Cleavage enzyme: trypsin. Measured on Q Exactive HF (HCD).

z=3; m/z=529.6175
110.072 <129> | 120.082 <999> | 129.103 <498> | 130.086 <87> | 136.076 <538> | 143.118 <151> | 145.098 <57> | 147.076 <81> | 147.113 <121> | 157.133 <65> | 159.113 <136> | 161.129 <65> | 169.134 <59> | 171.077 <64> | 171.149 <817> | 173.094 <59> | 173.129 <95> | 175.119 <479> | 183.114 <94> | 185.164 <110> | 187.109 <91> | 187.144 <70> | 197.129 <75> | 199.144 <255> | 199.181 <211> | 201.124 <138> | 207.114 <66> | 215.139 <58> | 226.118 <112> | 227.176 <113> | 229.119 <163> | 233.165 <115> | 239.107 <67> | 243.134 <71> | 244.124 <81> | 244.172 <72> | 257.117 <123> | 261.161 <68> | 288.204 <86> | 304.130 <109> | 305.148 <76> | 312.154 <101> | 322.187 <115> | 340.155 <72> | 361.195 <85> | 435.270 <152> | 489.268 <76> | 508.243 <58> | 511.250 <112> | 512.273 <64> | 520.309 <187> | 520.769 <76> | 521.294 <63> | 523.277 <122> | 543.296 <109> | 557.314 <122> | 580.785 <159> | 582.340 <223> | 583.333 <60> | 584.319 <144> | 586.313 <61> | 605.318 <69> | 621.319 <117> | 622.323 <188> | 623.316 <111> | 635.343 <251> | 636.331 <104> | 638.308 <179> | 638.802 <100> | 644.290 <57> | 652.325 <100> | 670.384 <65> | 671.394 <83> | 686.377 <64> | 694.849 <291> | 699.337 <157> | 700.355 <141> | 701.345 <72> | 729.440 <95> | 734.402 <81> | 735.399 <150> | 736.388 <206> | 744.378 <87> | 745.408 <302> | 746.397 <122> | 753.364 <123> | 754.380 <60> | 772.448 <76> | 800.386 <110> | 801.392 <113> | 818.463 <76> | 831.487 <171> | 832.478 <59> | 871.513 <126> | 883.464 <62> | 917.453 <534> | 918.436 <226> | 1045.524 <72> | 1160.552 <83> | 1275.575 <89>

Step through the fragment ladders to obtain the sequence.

The neutral mass is 1585.831 Da for the 3+ precursor at m/z 529.6175.

y ions: C-terminus first, starting mass water plus a proton (19.018):
y1 175.119: +156.101 = R
y2 322.187: +147.068 = F
y3 435.270: +113.083 = L/I
y4 582.340: +147.070 = F
y5 745.408: +163.068 = Y
y6 917.453: +172.045 = D(+57.02)
Last y ion to whole peptide (MH+): 669.38 = a gap, not read here

b ions, from the N-terminus, starting at a proton (1.007):
b2 199.144: +198.137 = perhaps V + V
b 670.384: +471.240 = a gap, not read here

That gives {198.137}{471.240}D[+57.0215]YFLFR; these steps do not settle the rest. Read L as L or I.

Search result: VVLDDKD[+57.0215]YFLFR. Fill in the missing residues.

VV accounts for the 198.137 gap (calc. 198.137).
LDDK accounts for the 471.240 gap (calc. 471.233).
Whole peptide: calculated 1585.814 Da, measured 1585.831.

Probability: 90%
Labelled peaks:
120.082 → F immonium
136.076 → Y immonium
171.149 → a2
175.119 → y1
199.144 → b2
322.187 → y2
435.270 → y3
523.277 → y7++
580.785 → y8++
582.340 → y4
638.308 → y9++
670.384 → b6
694.849 → y10++
744.378 → y11++
745.408 → y5
917.453 → y6
1160.552 → y8
1275.575 → y9